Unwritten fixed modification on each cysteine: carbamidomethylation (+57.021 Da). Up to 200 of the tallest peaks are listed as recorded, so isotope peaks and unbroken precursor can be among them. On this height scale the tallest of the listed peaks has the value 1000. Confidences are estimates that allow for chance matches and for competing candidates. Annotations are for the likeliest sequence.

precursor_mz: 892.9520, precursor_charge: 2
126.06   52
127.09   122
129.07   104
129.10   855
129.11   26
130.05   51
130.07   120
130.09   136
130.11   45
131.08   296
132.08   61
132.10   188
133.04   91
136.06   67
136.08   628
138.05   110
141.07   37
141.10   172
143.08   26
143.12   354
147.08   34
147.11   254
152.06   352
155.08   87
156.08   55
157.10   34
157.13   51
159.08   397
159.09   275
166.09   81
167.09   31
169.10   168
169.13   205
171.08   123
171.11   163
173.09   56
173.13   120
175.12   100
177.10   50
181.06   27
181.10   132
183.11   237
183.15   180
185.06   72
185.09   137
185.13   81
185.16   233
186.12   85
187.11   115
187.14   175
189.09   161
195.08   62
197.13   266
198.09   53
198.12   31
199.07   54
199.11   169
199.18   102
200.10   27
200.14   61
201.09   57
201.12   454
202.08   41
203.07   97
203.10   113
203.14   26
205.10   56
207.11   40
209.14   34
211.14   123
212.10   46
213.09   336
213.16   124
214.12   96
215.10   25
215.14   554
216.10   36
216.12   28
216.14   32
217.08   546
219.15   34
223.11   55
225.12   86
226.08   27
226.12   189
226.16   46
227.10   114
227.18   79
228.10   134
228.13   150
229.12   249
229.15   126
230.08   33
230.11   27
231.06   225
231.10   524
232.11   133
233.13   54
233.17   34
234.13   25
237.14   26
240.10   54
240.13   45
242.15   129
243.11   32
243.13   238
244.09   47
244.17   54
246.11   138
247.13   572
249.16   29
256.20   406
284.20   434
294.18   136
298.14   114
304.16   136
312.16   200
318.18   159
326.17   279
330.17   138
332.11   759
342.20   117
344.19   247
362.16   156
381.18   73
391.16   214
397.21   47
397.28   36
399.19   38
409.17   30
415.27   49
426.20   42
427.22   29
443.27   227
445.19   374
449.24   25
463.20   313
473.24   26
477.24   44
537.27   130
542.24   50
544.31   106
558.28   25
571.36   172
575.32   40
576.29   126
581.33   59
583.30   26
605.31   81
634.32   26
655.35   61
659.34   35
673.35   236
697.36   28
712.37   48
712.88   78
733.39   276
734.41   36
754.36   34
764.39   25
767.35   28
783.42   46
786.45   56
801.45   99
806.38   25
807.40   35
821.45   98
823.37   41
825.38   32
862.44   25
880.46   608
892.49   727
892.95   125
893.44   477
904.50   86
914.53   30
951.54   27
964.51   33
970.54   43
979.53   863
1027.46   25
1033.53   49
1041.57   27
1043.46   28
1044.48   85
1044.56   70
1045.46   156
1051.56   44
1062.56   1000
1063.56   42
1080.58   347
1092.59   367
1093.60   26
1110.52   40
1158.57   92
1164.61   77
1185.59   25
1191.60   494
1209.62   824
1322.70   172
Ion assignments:
y1 +L: 132.10
y2 +D: 247.13
y3 +D: 362.16
y4 +T: 463.20
y5 +I: 576.29
y7 +TE: 806.38
b2 +SA: 159.08
b3 +S: 246.11
b4 +Y: 409.17
b5 +K: 537.27
b6 +P: 634.32
b7 +V: 733.39
b8 +F: 880.46
b9 +V: 979.53
b10 +T: 1080.58
b11 +E: 1209.62
b11++: 605.31
b12 +I: 1322.70
y2-H2O: 229.12
y4-H2O: 445.19
y5-H2O: 558.28
b2-H2O: 141.07
b3-H2O: 228.10
b4-H2O: 391.16
b8-H2O: 862.44
b10-H2O: 1062.56
b11-H2O: 1191.60
a2: 131.08
a4: 381.18
int(TDD): 332.11
int(PVFV): 443.27
int(PVFVT): 544.31
int(PVFVTE): 673.35
imm. Y: 136.08
Leading candidate: SASYKPVFVTEITDDL
P(correct): 99%
Other candidates: none found
Explained intensity: 35%; Backbone bonds with an ion: 14 of 15; Species: Mus musculus

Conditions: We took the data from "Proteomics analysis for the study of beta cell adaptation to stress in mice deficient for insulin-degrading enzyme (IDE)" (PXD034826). Species: Mus musculus. Experimental condition: strain: NOD; material: pancreatic islets. enzyme=trypsin. Analysis was carried out on timsTOF. Fragment peaks have been charge-reduced to 1+ wherever their charge could be determined.